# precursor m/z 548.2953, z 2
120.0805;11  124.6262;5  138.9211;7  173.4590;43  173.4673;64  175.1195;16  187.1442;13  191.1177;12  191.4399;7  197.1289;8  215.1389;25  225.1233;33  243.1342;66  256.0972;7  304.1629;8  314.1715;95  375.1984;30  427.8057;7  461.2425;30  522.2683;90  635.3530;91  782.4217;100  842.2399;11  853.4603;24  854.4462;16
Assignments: 782.4217 y6, 314.1715 b3, 635.3530 y5, 522.2683 y4, 243.1342 b2, 225.1233 b2-H2O, 375.1984 y3, 461.2425 b4, 215.1389 a2, 853.4603 y7, 175.1195 y1, 120.0805 imm F, 304.1629 y2
Interpretation: (+27.99)-TLAFLFAER [0.90]
Mods: formylation on the N-terminus | Monoisotopic mass: 1094.5760 Da | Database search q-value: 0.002 | Neutral mass: 1094.576 Da | Residues the ladder does not order: T1-L2

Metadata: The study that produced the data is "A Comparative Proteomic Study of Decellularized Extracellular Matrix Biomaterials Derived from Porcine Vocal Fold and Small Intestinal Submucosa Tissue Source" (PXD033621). Sampled organism(s): Sus scrofa. Sample conditions: material: vocal fold; treatment: native (not decellularized). Proteolytic enzyme: trypsin. Run on Orbitrap Fusion.